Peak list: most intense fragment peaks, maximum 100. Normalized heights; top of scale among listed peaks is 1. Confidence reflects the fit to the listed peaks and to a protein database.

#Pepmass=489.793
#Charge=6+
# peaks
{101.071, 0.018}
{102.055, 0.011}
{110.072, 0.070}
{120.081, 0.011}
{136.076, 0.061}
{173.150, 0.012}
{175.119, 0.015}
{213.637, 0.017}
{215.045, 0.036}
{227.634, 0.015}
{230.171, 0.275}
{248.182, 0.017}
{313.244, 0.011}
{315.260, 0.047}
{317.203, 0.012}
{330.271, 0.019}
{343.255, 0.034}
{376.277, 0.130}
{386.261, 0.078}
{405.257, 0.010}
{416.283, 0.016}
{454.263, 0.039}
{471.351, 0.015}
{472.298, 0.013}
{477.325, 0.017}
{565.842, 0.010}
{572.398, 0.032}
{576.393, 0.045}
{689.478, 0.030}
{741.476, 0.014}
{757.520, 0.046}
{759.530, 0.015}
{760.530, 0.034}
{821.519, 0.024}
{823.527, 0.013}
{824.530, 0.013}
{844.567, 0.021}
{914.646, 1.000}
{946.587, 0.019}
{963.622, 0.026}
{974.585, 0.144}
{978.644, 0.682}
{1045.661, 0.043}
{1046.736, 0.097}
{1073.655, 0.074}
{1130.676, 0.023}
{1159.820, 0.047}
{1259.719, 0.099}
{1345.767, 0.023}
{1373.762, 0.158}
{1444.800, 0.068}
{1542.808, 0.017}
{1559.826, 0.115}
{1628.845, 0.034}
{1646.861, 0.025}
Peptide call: [TMT6plex]-SHYK[TMT6plex]VGENADSQIK[TMT6plex]LSIK[TMT6plex] (almost certain, 99%)
PTMs: a TMT 6/10/11-plex tag on the N-terminus, a TMT 6/10/11-plex tag on K4, a TMT 6/10/11-plex tag on K14 and a TMT 6/10/11-plex tag on K18
Monoisotopic mass: 2932.7157 Da
Share of listed intensity explained: 43%
Backbone bonds with an ion: 15 of 17
Source protein: Histone H1.0 (H1-0, P07305)
Residues: 56-73
Observed mass: 2932.714 Da
Assignments:
tag ion	230.171
b8	1373.762
b4	974.585
y1	376.277
b10	1559.826
b7	1259.719
y5	1046.736
b5	1073.655
imm H	110.072
b9	1444.800
imm Y	136.076
y6	1159.820
y3	576.393
a5	1045.661
b2	454.263
b11-H2O	1628.845
y4	689.478
b11	1646.861
b6	1130.676
a8	1345.767
a4	946.587
imm Q	101.071
b10-NH3	1542.808
b2(2+)	227.634
y2-H2O	471.351
b1	317.203
imm E	102.055
b6(2+)	565.842

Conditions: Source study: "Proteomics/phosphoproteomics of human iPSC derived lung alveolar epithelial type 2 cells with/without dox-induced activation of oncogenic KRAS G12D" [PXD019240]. Source species: Homo sapiens. The sample: strain: iPSC line with NKX2-1 GFP and SFTPC tdTomato reporters; material: iPSC-derived alveolar epithelial type 2 cells; genotype: doxycycline-inducible KRAS G12D in AAVS1; extract: whole proteome; tmt mix: doxycycline vs vehicle. Digestion of the proteins employed trypsin. The peptides were measured on Q Exactive HF-X. Note that fragments of known charge are reported as if singly charged.